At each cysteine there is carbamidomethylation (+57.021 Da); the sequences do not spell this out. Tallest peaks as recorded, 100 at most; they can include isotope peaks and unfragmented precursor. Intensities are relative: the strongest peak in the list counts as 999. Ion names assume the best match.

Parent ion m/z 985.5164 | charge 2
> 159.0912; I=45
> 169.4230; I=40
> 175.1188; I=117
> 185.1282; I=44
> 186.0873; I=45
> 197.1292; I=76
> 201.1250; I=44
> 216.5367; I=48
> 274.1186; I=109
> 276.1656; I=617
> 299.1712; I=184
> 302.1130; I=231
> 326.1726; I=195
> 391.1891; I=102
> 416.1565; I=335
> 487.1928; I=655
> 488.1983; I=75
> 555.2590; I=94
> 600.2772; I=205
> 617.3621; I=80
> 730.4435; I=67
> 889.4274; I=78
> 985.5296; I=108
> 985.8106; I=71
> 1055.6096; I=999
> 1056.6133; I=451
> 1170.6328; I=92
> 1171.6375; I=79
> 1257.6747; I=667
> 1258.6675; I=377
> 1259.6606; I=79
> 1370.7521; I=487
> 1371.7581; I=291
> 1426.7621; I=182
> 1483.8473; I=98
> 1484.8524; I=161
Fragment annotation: 175.12 y1, 276.17 y2, 391.19 y3, 617.36 y5, 730.44 y6, 1055.61 y9, 1170.63 y10, 1257.67 y11, 1370.75 y12, 1483.85 y13, 302.11 b2, 416.16 b3, 487.19 b4, 600.28 b5, 274.12 a2, 185.13 AL internal, 186.09 NA internal, 201.13 IS internal, 299.17 NAL internal, 326.17 PEV internal, 159.09 immonium W, 488.20 b4 13C, 1056.61 y9 13C, 1171.64 y10 13C, 1258.67 y11 13C, 1259.66 y11 13C2, 1371.76 y12 13C, 1484.85 y13 13C
Peptide: DWNALISDPEVLLIDTR [0.99]
Modified residues: none
Precursor mass error: +1.3 ppm
Share of listed intensity explained: 91%
Backbone bonds with an ion: 12 of 16
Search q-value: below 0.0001
Protein's organism: Pseudomonas aeruginosa

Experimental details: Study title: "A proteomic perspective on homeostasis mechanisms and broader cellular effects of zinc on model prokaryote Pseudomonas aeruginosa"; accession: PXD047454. The sample was obtained from Pseudomonas aeruginosa PAO1. Recorded for this sample: material: cells; medium: M9 minimal medium; time: 16 h (mid-log phase). Protease used: trypsin. Analysis was carried out on Q Exactive.